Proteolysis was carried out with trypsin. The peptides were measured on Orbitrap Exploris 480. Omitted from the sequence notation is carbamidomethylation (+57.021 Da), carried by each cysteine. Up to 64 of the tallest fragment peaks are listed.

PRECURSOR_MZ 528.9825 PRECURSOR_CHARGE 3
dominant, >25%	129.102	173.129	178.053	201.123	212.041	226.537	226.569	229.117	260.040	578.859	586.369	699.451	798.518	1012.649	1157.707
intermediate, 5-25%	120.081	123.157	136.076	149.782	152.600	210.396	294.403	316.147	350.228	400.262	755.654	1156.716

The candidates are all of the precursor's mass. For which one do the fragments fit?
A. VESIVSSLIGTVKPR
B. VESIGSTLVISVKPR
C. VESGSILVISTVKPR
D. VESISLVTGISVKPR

B - VESIGSTLVISVKPR. b and y ion matches: 5 for A, 10 for B, 4 for C and 8 for D.

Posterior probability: 99%
Fragment annotation: [(201.123, "a2"), (229.117, "b2"), (316.147, "b3"), (350.228, "y6++"), (400.262, "y3"), (578.859, "y11++"), (586.369, "y5"), (699.451, "y6"), (798.518, "y7"), (1012.649, "y9"), (1156.716, "y11")]